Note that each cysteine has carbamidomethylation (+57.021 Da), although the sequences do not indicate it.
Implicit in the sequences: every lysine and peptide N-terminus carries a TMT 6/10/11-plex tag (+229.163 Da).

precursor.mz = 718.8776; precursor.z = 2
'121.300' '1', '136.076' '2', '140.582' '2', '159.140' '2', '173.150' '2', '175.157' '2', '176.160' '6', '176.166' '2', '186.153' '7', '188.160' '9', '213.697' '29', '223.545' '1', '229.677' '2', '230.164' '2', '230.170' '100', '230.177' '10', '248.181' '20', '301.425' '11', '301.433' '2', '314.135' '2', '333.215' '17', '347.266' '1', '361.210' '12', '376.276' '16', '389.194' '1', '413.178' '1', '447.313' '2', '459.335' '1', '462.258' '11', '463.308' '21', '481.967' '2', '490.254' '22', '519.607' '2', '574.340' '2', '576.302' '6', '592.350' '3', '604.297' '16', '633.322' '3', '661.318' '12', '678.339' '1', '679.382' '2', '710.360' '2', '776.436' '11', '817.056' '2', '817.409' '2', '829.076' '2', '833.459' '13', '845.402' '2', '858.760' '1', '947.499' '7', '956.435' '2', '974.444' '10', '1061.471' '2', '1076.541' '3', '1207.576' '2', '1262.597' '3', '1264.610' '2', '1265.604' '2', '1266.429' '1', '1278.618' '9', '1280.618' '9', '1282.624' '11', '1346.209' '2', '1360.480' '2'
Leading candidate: MENGPSESK
Match confidence: fairly confident
Mods: only the fixed ones
Elemental formula: C54[13C]8H103N13[15N]2O21S
Precursor error: +1.7 ppm
Order not fixed by the main ion series: none
Annotation:
y1: 376.276
y2: 463.308
y3: 592.350
y4: 679.382
y5: 776.436
y6: 833.459
y7: 947.499
y8: 1076.541
b1: 361.210
b2: 490.254
b3: 604.297
b4: 661.318
b6: 845.402
b7: 974.444
b8: 1061.471
y3-H2O: 574.340
b7-H2O: 956.435
a1: 333.215
a2: 462.258
a3: 576.302
a4: 633.322
a6: 817.409
prec-NH3 2+: 710.360
internal-PSE: 314.135
cleaved tag: 230.170

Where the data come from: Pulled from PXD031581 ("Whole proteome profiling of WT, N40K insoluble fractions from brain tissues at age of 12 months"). Material from Mus musculus was analysed. Hippocampus extracted with RIPA; insoluble pellet in 8 M urea/2% SDS, in-gel digestion, TMT labeling, basic pH RP-HPLC into 80 fractions, 2.5 h C18 nanoLC gradient, Q Exactive HF data-dependent MS/MS. Conditions of this sample: run type: fraction series; material: hippocampus; time: 12 months of age; extract: RIPA-insoluble fraction (8 M urea, 2% SDS); tmt mix: wild type and N40K transgenic; fraction: 30. Proteins were proteolysed with trypsin. Instrument: Q Exactive HF (fragmentation by HCD).